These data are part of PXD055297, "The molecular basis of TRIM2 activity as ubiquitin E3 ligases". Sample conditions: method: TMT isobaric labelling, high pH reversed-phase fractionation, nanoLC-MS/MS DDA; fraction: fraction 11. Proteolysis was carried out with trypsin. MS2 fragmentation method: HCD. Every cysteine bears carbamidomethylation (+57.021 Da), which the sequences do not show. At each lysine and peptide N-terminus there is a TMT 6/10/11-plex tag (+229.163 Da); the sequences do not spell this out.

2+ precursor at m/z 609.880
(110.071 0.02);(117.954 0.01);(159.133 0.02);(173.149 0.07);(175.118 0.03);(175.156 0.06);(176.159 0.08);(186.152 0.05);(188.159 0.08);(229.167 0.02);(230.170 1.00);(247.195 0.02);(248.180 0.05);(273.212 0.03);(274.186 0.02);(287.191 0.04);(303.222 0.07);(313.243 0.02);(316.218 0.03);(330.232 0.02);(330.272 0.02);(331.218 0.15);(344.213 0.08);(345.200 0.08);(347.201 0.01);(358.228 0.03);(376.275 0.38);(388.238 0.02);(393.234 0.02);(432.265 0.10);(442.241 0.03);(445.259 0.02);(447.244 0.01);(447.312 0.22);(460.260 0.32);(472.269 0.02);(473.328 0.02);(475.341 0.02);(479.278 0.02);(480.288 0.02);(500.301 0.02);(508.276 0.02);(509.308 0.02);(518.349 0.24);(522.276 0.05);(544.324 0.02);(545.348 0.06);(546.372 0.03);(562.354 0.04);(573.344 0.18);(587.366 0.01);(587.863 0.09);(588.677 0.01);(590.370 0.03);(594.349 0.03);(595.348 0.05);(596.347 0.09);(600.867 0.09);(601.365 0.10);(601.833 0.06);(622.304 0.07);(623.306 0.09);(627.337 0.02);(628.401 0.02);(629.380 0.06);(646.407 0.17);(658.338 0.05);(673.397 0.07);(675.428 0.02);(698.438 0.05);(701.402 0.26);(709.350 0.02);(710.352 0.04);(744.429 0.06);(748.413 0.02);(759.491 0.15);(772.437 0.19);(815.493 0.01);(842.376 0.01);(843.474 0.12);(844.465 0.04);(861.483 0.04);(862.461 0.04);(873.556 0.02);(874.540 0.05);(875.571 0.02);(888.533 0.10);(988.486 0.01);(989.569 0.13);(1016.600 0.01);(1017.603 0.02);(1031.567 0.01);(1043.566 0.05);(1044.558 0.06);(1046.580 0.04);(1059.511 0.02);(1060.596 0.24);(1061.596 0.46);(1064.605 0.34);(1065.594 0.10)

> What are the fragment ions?
376.275 y1
447.312 y2
518.349 y3
646.407 y4
759.491 y5
888.533 y6
331.218 b1
460.260 b2
573.344 b3
701.402 b4
772.437 b5
843.474 b6
628.401 y4-H2O
629.380 y4-NH3
303.222 a1
432.265 a2
545.348 a3
600.867 p-H2O++
601.365 p-NH3++
230.170 tag ion

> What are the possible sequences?
1. TELQAAK, probability 0.90